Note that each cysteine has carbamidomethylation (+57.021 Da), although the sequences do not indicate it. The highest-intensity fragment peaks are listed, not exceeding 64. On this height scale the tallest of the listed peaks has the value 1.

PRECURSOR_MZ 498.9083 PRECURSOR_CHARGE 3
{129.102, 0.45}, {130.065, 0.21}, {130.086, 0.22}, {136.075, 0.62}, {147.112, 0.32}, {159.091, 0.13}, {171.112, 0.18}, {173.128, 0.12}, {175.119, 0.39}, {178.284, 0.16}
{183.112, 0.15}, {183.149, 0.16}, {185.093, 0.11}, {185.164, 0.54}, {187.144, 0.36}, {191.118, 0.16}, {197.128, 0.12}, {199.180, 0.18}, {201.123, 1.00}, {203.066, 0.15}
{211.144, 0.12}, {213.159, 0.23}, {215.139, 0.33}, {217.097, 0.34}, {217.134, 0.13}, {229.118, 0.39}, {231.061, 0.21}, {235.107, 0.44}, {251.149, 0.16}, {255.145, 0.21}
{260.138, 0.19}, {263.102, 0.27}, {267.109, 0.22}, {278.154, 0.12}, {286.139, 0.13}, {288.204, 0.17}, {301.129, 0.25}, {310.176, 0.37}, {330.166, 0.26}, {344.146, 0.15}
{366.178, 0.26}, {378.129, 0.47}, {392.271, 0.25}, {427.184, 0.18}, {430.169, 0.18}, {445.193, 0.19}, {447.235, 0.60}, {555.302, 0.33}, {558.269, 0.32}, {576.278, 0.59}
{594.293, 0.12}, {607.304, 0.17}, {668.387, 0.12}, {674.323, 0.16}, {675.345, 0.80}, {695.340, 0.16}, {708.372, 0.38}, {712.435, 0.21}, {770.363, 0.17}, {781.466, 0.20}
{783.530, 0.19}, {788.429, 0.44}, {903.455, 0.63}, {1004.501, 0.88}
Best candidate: FDDLTDLVEHYK (99%)
Chemical formula: C68H99N15O23; Monoisotopic mass: 1493.7038 Da; Precursor mass error: -0.5 ppm; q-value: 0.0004; Order not fixed by the main ion series: none
Ions assigned:
* 129.102 = y1-H2O
* 130.086 = y1-NH3
* 136.075 = imm Y
* 147.112 = y1
* 235.107 = a2
* 263.102 = b2
* 310.176 = y2
* 330.166 = internal DLT
* 344.146 = internal DDL
* 366.178 = internal VEH
* 378.129 = b3
* 430.169 = internal EHY
* 445.193 = internal DDLT
* 447.235 = y3
* 558.269 = y4-H2O
* 576.278 = y4
* 674.323 = y11^2+
* 675.345 = y5
* 788.429 = y6
* 903.455 = y7
* 1004.501 = y8

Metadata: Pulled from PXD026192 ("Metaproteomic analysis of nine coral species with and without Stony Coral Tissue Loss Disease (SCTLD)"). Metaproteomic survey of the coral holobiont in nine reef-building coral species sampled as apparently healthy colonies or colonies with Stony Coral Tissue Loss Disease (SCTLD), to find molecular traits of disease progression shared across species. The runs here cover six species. Sample details: organism: Dichocoenia stokesii; material: coral nubbin (tissue with skeleton). The protease used was trypsin. The spectra were recorded on Orbitrap Fusion Lumos.